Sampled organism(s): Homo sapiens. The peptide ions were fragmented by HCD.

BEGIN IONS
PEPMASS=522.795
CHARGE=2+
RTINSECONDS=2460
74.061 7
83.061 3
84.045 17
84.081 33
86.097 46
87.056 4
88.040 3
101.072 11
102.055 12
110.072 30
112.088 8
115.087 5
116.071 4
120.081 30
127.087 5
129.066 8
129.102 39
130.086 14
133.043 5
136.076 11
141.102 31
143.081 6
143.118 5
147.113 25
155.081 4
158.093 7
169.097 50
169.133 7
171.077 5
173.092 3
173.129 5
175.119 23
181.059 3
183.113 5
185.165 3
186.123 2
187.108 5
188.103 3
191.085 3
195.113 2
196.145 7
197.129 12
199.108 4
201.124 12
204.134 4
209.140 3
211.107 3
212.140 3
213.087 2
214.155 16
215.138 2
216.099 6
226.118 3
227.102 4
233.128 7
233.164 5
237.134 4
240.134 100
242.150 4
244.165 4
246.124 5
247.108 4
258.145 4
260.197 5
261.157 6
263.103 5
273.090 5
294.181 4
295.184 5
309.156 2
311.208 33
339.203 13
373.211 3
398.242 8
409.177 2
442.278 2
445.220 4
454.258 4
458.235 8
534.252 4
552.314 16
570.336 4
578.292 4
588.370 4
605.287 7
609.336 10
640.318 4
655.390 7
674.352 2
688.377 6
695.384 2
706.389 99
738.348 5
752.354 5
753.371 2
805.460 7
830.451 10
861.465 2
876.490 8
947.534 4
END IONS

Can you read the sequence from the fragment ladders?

A precursor at m/z 522.795 with charge 2+ means a neutral mass of 1043.575 Da.

The y series goes from the C-terminus, and its starting value is water plus a proton (19.018):
y1 147.113: +128.095 = K
y2 244.165: +97.052 = P
y4 398.242: +154.077 = perhaps G + P (order unknown)
y6 552.314: +154.072 = perhaps G + P (order unknown)
y7 609.336: +57.022 = G
y8 706.389: +97.053 = P
y9 805.460: +99.071 = V
y10 876.490: +71.030 = A
y11 947.534: +71.044 = A
Remainder from the last y ion to MH+: 97.05 = P

b series from the N-terminal end, starting value H+ (1.007):
b2 169.097: +168.090 = perhaps A + P (order unknown)
b3 240.134: +71.037 = A
b4 339.203: +99.069 = V

Result: PAAVPG(154.072 Da)(154.077 Da)PK, incomplete where a mass is shown.

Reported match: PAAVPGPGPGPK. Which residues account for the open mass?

154.072: PG, 154.074 by calculation
154.077: PG, 154.074 by calculation
Its calculated mass is 1043.576 Da, and the precursor gives 1043.575.

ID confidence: almost certain
Fragment ions: Imm-K-17 = 84.08; y1-18 = 129.10; y1-17 = 130.09; a2 = 141.10; y1 = 147.11; b2 = 169.10; a3 = 212.14; b3 = 240.13; int AAV = 242.15; y2 = 244.17; int PGPG = 309.16; a4 = 311.21; b4 = 339.20; y4 = 398.24; y6 = 552.31; y7 = 609.34; y8 = 706.39; y9 = 805.46; y10 = 876.49; y11 = 947.53